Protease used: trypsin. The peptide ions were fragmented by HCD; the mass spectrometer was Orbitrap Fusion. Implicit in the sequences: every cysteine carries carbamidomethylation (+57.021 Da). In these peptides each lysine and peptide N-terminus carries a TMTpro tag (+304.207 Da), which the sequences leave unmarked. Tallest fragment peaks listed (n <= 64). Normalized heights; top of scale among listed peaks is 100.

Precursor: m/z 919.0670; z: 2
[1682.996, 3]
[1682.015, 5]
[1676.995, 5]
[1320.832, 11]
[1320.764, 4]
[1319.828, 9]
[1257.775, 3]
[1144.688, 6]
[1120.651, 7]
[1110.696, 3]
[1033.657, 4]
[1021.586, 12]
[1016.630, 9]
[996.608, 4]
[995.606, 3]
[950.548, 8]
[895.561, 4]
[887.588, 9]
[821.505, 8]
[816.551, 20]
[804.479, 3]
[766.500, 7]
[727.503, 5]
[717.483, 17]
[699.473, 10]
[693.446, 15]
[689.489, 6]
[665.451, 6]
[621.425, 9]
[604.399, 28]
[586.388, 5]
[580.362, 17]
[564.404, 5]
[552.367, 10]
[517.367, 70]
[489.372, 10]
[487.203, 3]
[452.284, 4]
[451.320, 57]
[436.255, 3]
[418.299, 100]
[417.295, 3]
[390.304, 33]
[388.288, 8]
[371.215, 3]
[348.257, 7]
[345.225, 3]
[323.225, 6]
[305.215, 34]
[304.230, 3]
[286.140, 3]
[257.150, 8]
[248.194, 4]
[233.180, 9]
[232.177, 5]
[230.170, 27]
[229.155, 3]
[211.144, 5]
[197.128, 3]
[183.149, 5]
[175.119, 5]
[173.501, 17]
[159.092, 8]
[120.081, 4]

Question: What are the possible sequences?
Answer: LVSIVAEQLEK, 99%

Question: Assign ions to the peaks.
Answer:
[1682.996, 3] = ?
[1682.015, 5] = ?
[1676.995, 5] = ?
[1320.832, 11] = ?
[1320.764, 4] = y9+
[1319.828, 9] = ?
[1257.775, 3] = b9+
[1144.688, 6] = b8+
[1120.651, 7] = y7+
[1110.696, 3] = ?
[1033.657, 4] = ?
[1021.586, 12] = y6+
[1016.630, 9] = b7+
[996.608, 4] = ?
[995.606, 3] = ?
[950.548, 8] = y5+
[895.561, 4] = ?
[887.588, 9] = b6+
[821.505, 8] = y4+
[816.551, 20] = b5+
[804.479, 3] = y4-NH3+
[766.500, 7] = ?
[727.503, 5] = ?
[717.483, 17] = b4+
[699.473, 10] = b4-H2O+
[693.446, 15] = y3+
[689.489, 6] = a4+
[665.451, 6] = ?
[621.425, 9] = ?
[604.399, 28] = b3+
[586.388, 5] = b3-H2O+
[580.362, 17] = y2+
[564.404, 5] = ?
[552.367, 10] = ?
[517.367, 70] = b2+
[489.372, 10] = a2+
[487.203, 3] = ?
[452.284, 4] = ?
[451.320, 57] = y1+
[436.255, 3] = ?
[418.299, 100] = b1+
[417.295, 3] = ?
[390.304, 33] = a1+
[388.288, 8] = ?
[371.215, 3] = ?
[348.257, 7] = ?
[345.225, 3] = ?
[323.225, 6] = ?
[305.215, 34] = cleaved tag
[304.230, 3] = ?
[286.140, 3] = ?
[257.150, 8] = ?
[248.194, 4] = ?
[233.180, 9] = ?
[232.177, 5] = ?
[230.170, 27] = ?
[229.155, 3] = ?
[211.144, 5] = ?
[197.128, 3] = ?
[183.149, 5] = ?
[175.119, 5] = ?
[173.501, 17] = ?
[159.092, 8] = ?
[120.081, 4] = ?

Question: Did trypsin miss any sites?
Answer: Zero missed sites.

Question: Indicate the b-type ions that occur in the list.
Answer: b1, b2, b3, b4, b5, b6, b7, b8 and b9.